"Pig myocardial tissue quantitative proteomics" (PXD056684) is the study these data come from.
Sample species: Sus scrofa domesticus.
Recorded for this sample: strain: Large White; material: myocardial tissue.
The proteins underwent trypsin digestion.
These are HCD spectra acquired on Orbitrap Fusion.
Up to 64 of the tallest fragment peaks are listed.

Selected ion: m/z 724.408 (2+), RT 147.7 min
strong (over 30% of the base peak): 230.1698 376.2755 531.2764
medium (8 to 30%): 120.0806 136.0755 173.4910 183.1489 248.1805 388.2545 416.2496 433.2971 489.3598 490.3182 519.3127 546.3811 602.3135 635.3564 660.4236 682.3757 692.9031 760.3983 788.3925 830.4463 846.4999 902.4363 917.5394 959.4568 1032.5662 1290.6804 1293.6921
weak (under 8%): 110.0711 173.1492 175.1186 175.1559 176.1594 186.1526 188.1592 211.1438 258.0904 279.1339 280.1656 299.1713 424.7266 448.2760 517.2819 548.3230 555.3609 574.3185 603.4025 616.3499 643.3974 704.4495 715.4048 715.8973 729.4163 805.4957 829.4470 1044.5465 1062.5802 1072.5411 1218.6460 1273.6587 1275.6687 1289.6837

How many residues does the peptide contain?
8 residues long.

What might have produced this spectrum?
1. [+229.1629]-WDAWNGLK[+229.1629]	0.99

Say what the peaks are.
230.17 [tag ion] | 376.28 [y1] | 388.25 [a1] | 416.25 [b1] | 489.36 [y2] | 531.28 [b2] | 546.38 [y3] | 574.32 [a3] | 602.31 [b3] | 643.40 [y4-17] | 660.42 [y4] | 715.40 [prec-18^2] | 715.90 [prec-17^2] | 760.40 [a4] | 788.39 [b4] | 846.50 [y5] | 902.44 [b5] | 917.54 [y6] | 959.46 [b6] | 1032.57 [y7] | 1044.55 [a7] | 1072.54 [b7]

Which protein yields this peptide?
Acyl-CoA-binding protein (DBI, P12026), residues 56 to 63 (not unique: other genes encoding it, 2).

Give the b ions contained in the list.
b1, b2, b3, b4, b5, b6 and b7.

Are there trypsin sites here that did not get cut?
It has none.